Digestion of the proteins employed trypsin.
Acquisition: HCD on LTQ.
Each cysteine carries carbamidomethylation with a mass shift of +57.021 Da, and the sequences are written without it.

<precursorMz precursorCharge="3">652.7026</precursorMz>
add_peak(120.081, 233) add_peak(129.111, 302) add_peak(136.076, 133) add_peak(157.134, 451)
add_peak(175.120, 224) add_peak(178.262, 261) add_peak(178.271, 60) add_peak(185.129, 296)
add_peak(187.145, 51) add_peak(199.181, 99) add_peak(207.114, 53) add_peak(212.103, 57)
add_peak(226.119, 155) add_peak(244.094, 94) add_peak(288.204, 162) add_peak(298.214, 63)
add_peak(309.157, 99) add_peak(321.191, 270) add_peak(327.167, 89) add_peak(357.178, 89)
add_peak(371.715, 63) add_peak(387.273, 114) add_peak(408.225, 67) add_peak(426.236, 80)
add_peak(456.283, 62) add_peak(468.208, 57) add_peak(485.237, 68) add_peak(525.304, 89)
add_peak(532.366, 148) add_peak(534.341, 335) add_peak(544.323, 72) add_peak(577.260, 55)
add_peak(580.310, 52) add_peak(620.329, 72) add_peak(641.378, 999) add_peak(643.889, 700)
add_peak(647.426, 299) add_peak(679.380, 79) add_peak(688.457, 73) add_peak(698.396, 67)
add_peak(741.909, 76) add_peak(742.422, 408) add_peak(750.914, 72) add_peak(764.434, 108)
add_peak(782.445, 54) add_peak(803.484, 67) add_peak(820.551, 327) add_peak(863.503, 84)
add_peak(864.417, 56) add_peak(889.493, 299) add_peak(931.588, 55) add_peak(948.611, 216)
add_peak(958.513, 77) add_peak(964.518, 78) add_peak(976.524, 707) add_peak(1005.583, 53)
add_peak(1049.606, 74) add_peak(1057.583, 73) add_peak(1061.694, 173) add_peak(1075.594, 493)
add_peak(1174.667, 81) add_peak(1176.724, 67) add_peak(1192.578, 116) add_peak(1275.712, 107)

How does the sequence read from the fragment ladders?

Given a precursor m/z of 652.7026 and a charge of 3+, the neutral mass equals 1955.086 Da.

y ladder as read from the C-terminus, with water plus a proton (19.018) as the base:
y1 175.120: +156.102 = R
y2 288.204: +113.084 = L/I
y4 544.323: +256.119 = a mass that would fit Q + Q
y5 641.378: +97.055 = P
y6 742.422: +101.044 = T
y7 889.493: +147.071 = F
y8 976.524: +87.031 = S
y9 1075.594: +99.070 = V
y10 1174.667: +99.073 = V
y11 1275.712: +101.045 = T
Last y ion to whole peptide (MH+): 680.38 = a gap (residues unknown)

We read the b series from the N-terminus, starting from a proton (1.007):
b2 185.129: +184.122 = maybe A + L/I; order not shown
b3 298.214: +113.085 = L/I
b5 456.283: +158.069 = maybe A + S, or G + T; order not shown
b? 782.445: +326.162 = a gap (residues unknown)

Between the cleavages of b 456.283 and y 1275.712, by the precursor mass: 225.11 = maybe P + Q; order not shown

These singly charged ions give only part of the sequence: <184.122>L<158.069><225.11>TVVSFTP<256.119>LR. Mass does not tell L from I, so L stands for either.

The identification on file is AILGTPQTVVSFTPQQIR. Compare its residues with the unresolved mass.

184.122: AI, 184.121 by calculation
158.069: GT, 158.069 by calculation
225.11: PQ, 225.111 by calculation
256.119: QQ, 256.117 by calculation
Total: 1955.084 Da calculated, 1955.086 Da from the precursor.

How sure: secure, 99%
Assigned peaks: 175.120 -> y1 +R | 288.204 -> y2 +I | 544.323 -> y4 +QQ | 641.378 -> y5 +P | 321.191 -> y5 2+ | 742.422 -> y6 +T | 371.715 -> y6 2+ | 889.493 -> y7 +F | 976.524 -> y8 +S | 1075.594 -> y9 +V | 1174.667 -> y10 +V | 1275.712 -> y11 +T | 750.914 -> y13 2+ +PQ | 185.129 -> b2 +AI | 298.214 -> b3 +L | 456.283 -> b5 +GT | 782.445 -> b8 +PQT | 958.513 -> y8-H2O | 1057.583 -> y9-H2O | 741.909 -> y13-H2O 2+ | 764.434 -> b8-H2O | 863.503 -> b9-H2O | 1049.606 -> b11-H2O | 157.134 -> a2 | 226.119 -> internal-PQ | 309.157 -> internal-TPQ-H2O | 327.167 -> internal-TPQ | 426.236 -> internal-PQTV | 525.304 -> internal-PQTVV | 120.081 -> immonium F